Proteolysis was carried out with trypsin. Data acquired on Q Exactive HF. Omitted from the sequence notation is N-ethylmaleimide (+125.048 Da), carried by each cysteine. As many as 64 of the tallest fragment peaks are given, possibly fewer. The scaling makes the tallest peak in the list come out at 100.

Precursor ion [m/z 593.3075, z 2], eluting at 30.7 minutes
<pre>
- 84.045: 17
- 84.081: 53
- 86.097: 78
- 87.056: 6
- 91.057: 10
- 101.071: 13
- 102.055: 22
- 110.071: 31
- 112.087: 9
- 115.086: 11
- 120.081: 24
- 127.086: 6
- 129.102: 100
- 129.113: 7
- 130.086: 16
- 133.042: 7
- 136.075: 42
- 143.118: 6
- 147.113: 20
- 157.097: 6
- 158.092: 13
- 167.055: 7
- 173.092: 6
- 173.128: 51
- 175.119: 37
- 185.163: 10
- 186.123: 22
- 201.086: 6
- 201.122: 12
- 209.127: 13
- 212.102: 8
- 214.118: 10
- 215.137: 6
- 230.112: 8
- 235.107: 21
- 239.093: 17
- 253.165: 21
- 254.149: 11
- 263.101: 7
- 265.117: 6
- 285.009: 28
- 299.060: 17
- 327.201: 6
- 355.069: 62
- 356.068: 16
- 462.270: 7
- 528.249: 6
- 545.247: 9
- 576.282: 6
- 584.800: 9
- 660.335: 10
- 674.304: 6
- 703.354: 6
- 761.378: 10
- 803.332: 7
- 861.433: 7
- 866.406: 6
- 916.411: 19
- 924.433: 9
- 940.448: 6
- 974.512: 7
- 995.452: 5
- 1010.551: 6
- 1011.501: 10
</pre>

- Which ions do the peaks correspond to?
  84.045 = imm E-H2O, 86.097 = imm L/I, 102.055 = imm E, 112.087 = imm R-NH3, 129.113 = imm R, 158.092 = y1-NH3, 175.119 = y1, 253.165 = b2-NH3, 528.249 = y8-NH3++, 545.247 = y4, 584.800 = precursor-NH3++, 674.304 = y5, 803.332 = y6, 916.411 = y7, 940.448 = b7, 1011.501 = b8

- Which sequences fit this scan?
  LRIEECAAR - 99%

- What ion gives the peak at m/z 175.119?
  The peak at m/z 175.119 is the ion y1, which here means the last residue (R), charge 1+.

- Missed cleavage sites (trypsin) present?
  1, namely after R2.

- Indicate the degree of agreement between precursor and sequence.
  Theoretical m/z 593.3059; mass error +2.7 ppm.